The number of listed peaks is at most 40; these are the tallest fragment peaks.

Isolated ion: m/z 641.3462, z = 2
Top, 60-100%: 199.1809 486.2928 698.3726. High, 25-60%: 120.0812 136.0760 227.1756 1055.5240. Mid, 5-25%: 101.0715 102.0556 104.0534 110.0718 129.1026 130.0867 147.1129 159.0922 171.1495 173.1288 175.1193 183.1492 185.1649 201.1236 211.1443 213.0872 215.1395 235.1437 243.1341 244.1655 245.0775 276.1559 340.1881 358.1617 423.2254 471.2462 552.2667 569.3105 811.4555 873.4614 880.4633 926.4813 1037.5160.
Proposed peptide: LLEDIPDPLEK
Chance of being right: 0.90
Molecular formula: C58H96N12O20
Precursor error: -6.7 ppm
Share of listed intensity explained: 73%
Bonds covered: 7 of 10
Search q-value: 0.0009
Protein's organism: Trypanosoma brucei
Measured neutral mass: 1280.678 Da
Order taken from the database: P6-D7, P8-L9
Assignments: y6 698.3726; y4 486.2928; a2 199.1809; b2 227.1756; y9 1055.5240; y8 926.4813; b4 471.2462; internal LED 358.1617; y7 811.4555; y1-H2O 129.1026; y1 147.1129; y9-H2O 1037.5160; internal ED 245.0775; internal PDPLE 552.2667; internal PLE 340.1881; immonium E 102.0556; internal LE-CO 215.1395; y1-NH3 130.0867; internal PD 213.0872; internal IP 211.1443; y2 276.1559; internal IP-CO 183.1492; internal LE 243.1341; internal IPDP 423.2254

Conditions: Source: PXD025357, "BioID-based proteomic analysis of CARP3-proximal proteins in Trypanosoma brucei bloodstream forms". The sample originates from Trypanosoma brucei. Conditions of this sample: material: cells; time: bloodstream form. Proteins were subjected to digestion with trypsin. Recorded on Q Exactive. Multiply charged fragments may be listed at their singly charged m/z, since the data were charge-deconvoluted.